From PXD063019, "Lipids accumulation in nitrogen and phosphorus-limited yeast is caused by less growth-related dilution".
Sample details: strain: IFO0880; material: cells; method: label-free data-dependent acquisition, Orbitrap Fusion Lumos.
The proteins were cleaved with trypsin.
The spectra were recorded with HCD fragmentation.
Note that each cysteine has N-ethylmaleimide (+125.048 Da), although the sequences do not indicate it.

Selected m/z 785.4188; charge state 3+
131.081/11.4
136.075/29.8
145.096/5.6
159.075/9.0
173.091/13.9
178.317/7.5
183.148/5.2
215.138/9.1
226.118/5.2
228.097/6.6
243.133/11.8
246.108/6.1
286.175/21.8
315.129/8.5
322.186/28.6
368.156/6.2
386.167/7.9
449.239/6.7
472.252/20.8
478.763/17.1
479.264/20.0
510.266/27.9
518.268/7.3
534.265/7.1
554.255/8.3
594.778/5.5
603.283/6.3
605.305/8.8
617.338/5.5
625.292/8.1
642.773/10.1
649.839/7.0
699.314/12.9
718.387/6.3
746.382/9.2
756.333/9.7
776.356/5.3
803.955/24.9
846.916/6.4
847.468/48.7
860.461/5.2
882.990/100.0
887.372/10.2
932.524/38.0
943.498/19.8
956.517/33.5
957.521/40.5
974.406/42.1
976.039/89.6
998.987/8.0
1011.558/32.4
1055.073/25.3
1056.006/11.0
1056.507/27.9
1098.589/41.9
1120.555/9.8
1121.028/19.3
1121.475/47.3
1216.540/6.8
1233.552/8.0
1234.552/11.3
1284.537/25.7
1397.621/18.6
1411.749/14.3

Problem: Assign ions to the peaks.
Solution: 322.186 y_2, 534.265 y_4, 605.305 y_5, 718.387 y_6, 943.498 y_8, 472.252 y_8++, 803.955 y_14++, 847.468 y_15++, 882.990 y_16++, 932.524 y_17++, 976.039 y_18++, 1011.558 y_19++, 1055.073 y_20++, 1098.589 y_21++, 159.075 b_2, 246.108 b_3, 1411.749 b_15, 228.097 b_3-H2O, 315.129 b_4-H2O, 386.167 b_5-H2O, 131.081 a_2, 215.138 int(LT), 226.118 int(PQ)

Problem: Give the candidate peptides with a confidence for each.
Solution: SASSASVASPRPVLTPQLAPDFR (confidence 99%)

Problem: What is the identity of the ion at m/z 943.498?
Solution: The annotation at m/z 943.498 is y_8, which stands for the last 8 residues (PQLAPDFR), charge 1+.

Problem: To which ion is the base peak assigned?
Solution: m/z 882.990 is y_16++: the last 16 residues (ASPRPVLTPQLAPDFR), charge 2+.

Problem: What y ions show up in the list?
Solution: y2, y4, y5, y6, y8, y14, y15, y16, y17, y18, y19, y20 and y21.

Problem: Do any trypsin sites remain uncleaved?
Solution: No, none.